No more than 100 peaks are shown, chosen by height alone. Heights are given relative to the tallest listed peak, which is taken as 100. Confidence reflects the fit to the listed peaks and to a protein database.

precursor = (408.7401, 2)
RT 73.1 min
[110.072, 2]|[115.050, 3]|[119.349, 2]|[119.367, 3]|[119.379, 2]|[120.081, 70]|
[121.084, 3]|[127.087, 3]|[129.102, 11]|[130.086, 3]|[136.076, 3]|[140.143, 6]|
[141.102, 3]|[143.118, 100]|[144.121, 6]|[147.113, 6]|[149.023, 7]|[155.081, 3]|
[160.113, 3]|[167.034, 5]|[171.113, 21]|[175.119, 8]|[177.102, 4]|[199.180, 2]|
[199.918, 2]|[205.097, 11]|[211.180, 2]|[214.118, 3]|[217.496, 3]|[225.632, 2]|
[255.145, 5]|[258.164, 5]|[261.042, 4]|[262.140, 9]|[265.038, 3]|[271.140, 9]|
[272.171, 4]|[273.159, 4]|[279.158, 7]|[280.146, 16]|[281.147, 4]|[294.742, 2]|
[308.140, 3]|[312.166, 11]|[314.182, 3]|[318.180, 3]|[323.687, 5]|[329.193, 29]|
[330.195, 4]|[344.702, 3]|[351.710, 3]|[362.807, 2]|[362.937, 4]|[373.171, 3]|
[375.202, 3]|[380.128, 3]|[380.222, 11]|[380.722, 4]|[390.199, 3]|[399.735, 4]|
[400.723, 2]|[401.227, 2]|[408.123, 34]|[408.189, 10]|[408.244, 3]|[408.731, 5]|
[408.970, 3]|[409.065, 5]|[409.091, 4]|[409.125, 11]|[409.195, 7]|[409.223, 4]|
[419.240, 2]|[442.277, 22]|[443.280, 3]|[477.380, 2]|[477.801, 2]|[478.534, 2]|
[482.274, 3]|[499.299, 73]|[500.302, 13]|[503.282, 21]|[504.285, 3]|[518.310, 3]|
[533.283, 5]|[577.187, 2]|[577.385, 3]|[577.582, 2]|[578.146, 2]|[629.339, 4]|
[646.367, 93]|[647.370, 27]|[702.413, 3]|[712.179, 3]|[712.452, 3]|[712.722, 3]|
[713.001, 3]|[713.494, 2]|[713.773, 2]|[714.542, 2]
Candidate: GIFGLGPR [firm]
Mods: none | Chemical formula: C38H61N11O9 | Monoisotopic mass: 815.4654 Da | Precursor error: +0.3 ppm | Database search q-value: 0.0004 | Observed mass: 815.466 Da | Order not shown by the fragments: G1-I2
Identified fragments:
a2	143.118
y6	646.367
y5	499.299
imm. F	120.081
y3	329.193
y6 isotope	647.370
y4	442.277
b2	171.113
y5 isotope	500.302
y3-NH3	312.166
internal-FG	205.097
y1	175.119
a2 isotope	144.121
y6²⁺	323.687
y2-NH3	255.145
internal-FG-CO	177.102
y2	272.171
y6-NH3	629.339
y3 isotope	330.195
p-H2O²⁺	399.735
b4	375.202
imm. F isotope	121.084
b3	318.180
internal-GP	155.081
y4 isotope	443.280
y5-NH3	482.274
internal-GP-CO	127.087

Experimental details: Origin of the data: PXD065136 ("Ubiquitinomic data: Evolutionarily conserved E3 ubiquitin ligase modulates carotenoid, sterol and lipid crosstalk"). The sample material stems from Phaffia rhodozyma. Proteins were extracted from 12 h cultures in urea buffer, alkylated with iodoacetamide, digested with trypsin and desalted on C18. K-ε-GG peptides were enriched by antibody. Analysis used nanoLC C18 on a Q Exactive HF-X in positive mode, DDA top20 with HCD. Conditions of this sample: strain: CBS 6938; material: cells; time: 12 h culture; extract: K-ε-GG ubiquitin remnant peptide enrichment. The enzyme used for digestion was trypsin. How were the spectra acquired? On Q Exactive HF-X, using HCD.